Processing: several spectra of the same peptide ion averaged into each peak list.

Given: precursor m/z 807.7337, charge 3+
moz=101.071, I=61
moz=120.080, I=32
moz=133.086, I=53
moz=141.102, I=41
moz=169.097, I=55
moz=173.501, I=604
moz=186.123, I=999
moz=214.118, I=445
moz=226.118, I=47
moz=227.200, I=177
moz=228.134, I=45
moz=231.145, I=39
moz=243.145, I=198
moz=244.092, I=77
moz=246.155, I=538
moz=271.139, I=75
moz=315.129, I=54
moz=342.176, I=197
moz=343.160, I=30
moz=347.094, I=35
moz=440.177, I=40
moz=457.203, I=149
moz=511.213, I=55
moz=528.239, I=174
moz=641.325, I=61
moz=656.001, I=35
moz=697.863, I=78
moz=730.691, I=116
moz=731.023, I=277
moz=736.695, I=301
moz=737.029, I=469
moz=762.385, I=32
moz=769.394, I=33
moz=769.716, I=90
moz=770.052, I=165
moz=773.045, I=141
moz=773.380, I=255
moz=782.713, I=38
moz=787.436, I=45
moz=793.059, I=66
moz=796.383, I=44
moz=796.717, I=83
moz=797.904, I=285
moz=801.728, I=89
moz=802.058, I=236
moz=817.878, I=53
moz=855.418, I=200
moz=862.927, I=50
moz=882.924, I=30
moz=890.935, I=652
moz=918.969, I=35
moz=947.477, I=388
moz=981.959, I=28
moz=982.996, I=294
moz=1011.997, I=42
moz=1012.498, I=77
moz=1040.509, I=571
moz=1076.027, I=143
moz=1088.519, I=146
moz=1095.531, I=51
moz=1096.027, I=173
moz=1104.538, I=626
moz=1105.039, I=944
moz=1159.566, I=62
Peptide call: NVQDAIADAEQRGEHALKDARN (prob. 90%)
Molecular formula: C98H161N35O37 | Intensity explained: 69% | Backbone bonds with an ion: 11 of 21 | Taxon: Homo sapiens
What each peak is: immonium Q = 101.071, a2+ = 186.123, b2+ = 214.118, VQ internal = 228.134, QD internal = 244.092, QDA internal = 315.129, b3+ = 342.176, VQD internal = 343.160, b4-NH3+ = 440.177, b4+ = 457.203, b5-NH3+ = 511.213, b5+ = 528.239, b6+ = 641.325, y12++ = 697.863, y20+++ = 736.695, y20+++ iso1 = 737.029, y13++ = 762.385, y21+++ = 769.716, y21+++ iso1 = 770.052, y7+ = 787.436, y14++ = 797.904, precursor-H2O+++ = 801.728, precursor-NH3+++ = 802.058, b15++ = 817.878, y15++ = 855.418, y16++ = 890.935, y17++ = 947.477, y18++ = 982.996, y19++ = 1040.509, y20-H2O++ = 1095.531, y20-NH3++ = 1096.027, y20++ = 1104.538, y20++ iso1 = 1105.039

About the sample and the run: The sample derives from Homo sapiens. Dissociation method: HCD.